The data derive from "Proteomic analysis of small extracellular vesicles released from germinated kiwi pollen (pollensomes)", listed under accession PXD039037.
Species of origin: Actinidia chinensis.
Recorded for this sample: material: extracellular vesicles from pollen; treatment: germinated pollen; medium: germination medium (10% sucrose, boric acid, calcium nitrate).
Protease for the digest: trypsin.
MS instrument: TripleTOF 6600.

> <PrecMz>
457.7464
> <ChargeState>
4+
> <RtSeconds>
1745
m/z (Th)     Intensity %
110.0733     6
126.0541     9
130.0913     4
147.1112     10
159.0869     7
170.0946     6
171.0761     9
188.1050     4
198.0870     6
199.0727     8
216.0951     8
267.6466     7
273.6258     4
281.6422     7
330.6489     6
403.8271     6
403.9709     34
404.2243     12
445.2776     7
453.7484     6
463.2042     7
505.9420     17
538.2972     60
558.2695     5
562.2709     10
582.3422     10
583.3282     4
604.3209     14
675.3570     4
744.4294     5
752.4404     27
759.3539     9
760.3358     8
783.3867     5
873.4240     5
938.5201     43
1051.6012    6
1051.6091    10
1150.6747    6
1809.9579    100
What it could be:
  QSPGGHNVIWGLHNALK [almost certain]
Calculated mass: 1826.9540 Da | Precursor mass error: +1.4 ppm | Cleavages seen: 9 of 16 | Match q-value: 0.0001 | Taxon: Actinidia chinensis | Order not shown by the fragments: Q1-S2, G4-N7, G11-L12, N14-L16
Identified fragments:
ion	m/z
y1	147.1112
y4	445.2776
y5	582.3422
y7	752.4404
y8	938.5201
y9	1051.6012
y10	1150.6747
y14^3	505.9420
y15^3	538.2972
y15^4	403.9709
b2	216.0951
b2-H2O	198.0870
b2-NH3	199.0727
b6-H2O^2	273.6258
b7-H2O^2	330.6489
b8-H2O	759.3539
b8-NH3	760.3358
b9-NH3	873.4240
b11-H2O^2	558.2695
a2	188.1050
int PGGHN	463.2042
int PGGHNV	562.2709
Imm-H	110.0733
y15^4 isotope	404.2243